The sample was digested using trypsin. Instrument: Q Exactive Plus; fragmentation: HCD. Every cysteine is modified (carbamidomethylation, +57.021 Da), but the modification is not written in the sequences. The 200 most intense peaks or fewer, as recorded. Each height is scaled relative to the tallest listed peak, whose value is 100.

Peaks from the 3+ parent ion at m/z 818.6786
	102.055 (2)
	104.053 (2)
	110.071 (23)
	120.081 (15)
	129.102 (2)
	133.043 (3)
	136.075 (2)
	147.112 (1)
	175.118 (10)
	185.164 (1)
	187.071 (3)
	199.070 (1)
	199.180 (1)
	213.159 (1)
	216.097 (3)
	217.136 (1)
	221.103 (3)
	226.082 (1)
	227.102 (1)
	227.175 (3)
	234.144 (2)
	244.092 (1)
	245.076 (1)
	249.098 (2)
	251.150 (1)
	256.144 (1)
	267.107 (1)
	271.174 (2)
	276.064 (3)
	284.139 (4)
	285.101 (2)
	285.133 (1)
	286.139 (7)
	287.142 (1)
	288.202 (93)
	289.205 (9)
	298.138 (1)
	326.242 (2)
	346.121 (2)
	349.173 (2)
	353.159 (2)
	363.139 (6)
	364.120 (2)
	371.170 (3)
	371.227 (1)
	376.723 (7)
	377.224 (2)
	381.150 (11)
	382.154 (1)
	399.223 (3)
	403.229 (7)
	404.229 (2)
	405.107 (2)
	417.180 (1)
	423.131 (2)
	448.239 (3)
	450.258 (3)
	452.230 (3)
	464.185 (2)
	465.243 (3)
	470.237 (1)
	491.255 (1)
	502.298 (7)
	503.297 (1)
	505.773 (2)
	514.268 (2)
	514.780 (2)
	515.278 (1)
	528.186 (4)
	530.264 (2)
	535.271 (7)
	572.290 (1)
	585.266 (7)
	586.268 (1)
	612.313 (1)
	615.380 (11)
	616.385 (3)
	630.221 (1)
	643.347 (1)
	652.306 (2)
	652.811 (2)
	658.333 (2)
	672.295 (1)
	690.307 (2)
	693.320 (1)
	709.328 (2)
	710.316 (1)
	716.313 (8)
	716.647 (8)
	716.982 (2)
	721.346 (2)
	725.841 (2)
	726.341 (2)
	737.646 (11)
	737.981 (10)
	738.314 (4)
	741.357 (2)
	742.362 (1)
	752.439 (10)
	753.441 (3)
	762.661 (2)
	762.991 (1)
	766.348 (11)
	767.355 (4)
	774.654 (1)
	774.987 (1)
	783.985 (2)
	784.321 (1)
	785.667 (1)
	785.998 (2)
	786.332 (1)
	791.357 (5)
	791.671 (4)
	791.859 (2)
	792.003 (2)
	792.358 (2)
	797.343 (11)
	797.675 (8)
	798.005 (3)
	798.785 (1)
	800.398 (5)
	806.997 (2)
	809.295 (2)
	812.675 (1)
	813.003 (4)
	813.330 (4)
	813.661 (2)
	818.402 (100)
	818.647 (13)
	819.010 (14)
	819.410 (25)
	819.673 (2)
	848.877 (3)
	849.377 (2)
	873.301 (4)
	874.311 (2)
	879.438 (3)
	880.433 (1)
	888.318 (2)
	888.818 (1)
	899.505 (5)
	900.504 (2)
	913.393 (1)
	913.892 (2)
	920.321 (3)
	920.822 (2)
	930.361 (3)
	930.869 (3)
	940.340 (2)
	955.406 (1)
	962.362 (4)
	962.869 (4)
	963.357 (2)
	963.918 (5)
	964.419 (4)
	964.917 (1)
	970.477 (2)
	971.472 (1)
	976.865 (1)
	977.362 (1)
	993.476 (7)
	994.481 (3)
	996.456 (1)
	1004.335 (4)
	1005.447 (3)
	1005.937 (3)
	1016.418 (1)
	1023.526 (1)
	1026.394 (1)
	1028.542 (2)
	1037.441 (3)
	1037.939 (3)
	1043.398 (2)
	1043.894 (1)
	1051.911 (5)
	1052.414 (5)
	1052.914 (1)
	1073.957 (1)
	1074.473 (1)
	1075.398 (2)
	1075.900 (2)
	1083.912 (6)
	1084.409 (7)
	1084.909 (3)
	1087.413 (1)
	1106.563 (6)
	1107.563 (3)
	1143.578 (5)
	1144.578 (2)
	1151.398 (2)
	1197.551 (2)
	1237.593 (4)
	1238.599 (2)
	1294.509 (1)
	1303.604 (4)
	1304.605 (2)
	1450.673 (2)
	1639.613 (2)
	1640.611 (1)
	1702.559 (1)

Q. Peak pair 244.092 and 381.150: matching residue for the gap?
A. The residue mass of histidine (H) is 137.059, which matches the gap of 137.058.

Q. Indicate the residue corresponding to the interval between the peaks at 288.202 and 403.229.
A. It works out to 115.027, which fits aspartate (D) (residue mass 115.027).

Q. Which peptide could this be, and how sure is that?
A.
#1 NEHM[Oxidation]TEDMFCDEFHLVDLR: 99%

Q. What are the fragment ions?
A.
102.055  immonium E
104.053  immonium M
110.071  immonium H
120.081  immonium F
133.043  immonium C(cam)
175.118  y1
185.164  LV-CO internal
213.159  LV internal
216.097  a2
226.082  b2-H2O
244.092  b2
245.076  ED internal
249.098  EH-H2O internal
251.150  HL internal
267.107  EH internal
271.174  y2-NH3
276.064  CD internal
285.101  HM[Oxidation] internal
285.133  FH internal
288.202  y2
289.205  y2 iso1
346.121  TED internal
353.159  a3
363.139  b3-H2O
364.120  b3-NH3
376.723  y6++
377.224  y6++ iso1
381.150  b3
382.154  b3 iso1
403.229  y3
404.229  y3 iso1
405.107  CDE internal
423.131  FCD internal
450.258  y7++
464.185  b4-CH4SO
465.243  HLVD internal
502.298  y4
503.297  y4 iso1
505.773  y8-H2O++
514.780  y8++
515.278  y8++ iso1
528.186  b4
572.290  y9++
615.380  y5
616.385  y5 iso1
652.306  y10++
652.811  y10++ iso1
725.841  y11++
726.341  y11++ iso1
737.646  y17+++
737.981  y17+++ iso1
738.314  y17+++ iso2
752.439  y6
753.441  y6 iso1
791.357  y12++
791.859  y12++ iso1
792.358  y12++ iso2
797.343  parent-CH4SO+++
797.675  parent-CH4SO+++ iso1
798.005  parent-CH4SO+++ iso2
812.675  parent-H2O+++
813.003  parent-NH3+++
813.330  parent-NH3+++ iso1
813.661  parent-NH3+++ iso2
848.877  y13++
849.377  y13++ iso1
873.301  b7
874.311  b7 iso1
899.505  y7
900.504  y7 iso1
913.393  y14++
913.892  y14++ iso1
920.321  b14++
920.822  b14++ iso1
940.340  b8-CH4SO
955.406  y15-NH3++
963.918  y15++
964.419  y15++ iso1
964.917  y15++ iso2
976.865  b15++
977.362  b15++ iso1
1004.335  b8
1026.394  b16++
1028.542  y8
1037.441  y16++
1037.939  y16++ iso1
1075.398  b17-NH3++
1075.900  b17-NH3++ iso1
1083.912  b17++
1084.409  b17++ iso1
1084.909  b17++ iso2
1087.413  b9-CH4SO
1143.578  y9
1144.578  y9 iso1
1303.604  y10
1304.605  y10 iso1
1450.673  y11